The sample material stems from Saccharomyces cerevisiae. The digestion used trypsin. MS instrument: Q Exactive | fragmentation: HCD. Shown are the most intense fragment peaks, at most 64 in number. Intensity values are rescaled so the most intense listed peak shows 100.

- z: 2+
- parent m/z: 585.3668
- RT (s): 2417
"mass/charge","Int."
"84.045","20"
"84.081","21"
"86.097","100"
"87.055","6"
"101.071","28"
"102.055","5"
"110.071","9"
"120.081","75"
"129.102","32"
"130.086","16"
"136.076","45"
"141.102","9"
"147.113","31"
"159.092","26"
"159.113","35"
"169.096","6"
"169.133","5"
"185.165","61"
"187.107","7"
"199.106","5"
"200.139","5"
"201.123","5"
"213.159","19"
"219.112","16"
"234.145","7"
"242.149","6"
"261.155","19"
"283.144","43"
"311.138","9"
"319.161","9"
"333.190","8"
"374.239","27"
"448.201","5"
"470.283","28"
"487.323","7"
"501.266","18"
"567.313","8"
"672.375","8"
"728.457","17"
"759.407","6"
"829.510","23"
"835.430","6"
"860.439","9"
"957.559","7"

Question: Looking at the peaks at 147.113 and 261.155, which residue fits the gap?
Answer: Gap of 114.042 observed, consistent with residue mass 114.043 for asparagine (N).

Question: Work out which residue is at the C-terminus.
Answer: K, that is, lysine.

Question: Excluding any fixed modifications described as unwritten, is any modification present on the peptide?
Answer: No, nothing to report.

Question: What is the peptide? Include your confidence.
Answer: VLQTLQIINK - firm, 99%

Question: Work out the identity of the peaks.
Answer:
- y1, 147.113
- y2, 261.155
- y3, 374.239
- y4, 487.323
- y7, 829.510
- b2, 213.159
- y1-H2O, 129.102
- y1-NH3, 130.086
- y8-H2O^2, 470.283
- a2, 185.165
- LQ internal, 242.149
- imm. Q-NH3, 84.045
- imm. K-NH3, 84.081
- imm. L/I, 86.097
- imm. N, 87.055
- imm. Q, 101.071

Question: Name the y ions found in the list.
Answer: y1, y2, y3, y4 and y7.

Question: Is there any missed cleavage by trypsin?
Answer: Zero.

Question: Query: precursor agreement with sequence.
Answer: The calculated value is m/z 585.3663, and the resulting error is +0.9 ppm.

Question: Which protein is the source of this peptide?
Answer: Eukaryotic translation initiation factor 5B (FUN12, P39730), residues 867 to 876.